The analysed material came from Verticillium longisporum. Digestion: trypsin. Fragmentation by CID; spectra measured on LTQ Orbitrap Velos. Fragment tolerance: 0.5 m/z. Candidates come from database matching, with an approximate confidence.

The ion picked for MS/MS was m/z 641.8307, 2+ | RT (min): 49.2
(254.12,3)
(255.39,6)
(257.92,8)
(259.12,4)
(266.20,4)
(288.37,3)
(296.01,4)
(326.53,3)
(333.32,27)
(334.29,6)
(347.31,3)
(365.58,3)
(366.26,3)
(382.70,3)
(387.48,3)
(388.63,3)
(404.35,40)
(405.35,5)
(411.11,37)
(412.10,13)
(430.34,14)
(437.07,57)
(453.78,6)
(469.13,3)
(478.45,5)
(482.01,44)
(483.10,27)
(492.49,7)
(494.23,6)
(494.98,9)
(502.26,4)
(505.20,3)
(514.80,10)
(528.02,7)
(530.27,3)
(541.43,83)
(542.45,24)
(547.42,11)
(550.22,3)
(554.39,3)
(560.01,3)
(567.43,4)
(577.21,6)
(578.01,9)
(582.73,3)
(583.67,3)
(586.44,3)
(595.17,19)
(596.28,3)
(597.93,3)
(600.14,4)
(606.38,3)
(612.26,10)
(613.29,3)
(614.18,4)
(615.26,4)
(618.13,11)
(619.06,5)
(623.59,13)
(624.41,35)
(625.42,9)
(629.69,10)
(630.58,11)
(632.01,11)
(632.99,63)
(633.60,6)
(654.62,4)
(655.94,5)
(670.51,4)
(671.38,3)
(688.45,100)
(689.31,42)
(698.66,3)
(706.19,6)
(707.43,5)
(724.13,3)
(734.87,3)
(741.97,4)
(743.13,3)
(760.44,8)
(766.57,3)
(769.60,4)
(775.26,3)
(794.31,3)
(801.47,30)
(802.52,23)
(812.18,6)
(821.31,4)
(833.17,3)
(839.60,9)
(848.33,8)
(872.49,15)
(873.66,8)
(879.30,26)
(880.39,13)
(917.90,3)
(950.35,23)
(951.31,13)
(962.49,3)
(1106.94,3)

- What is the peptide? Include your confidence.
  [-17.0265]-QLADALFHAGTR - 99%

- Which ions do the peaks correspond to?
  333.32,y3 +GTR
404.35,y4 +A
541.43,y5 +H
688.45,y6 +F
801.47,y7 +L
872.49,y8 +A
437.07,y8²⁺
411.11,b4
482.01,b5 +A
595.17,b6 +L
879.30,b8 +FH
950.35,b9 +A
632.99,p-H2O²⁺
405.35,y4 M+1
412.10,b4 M+1
542.45,y5 M+1
596.28,b6 M+1
689.31,y6 M+1
873.66,y8 M+1
880.39,b8 M+1
951.31,b9 M+1

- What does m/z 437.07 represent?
  The peak at m/z 437.07 is the ion y8²⁺, which here means the last 8 residues (ALFHAGTR), charge 2+.

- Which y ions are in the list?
  y3, y4, y5, y6, y7 and y8.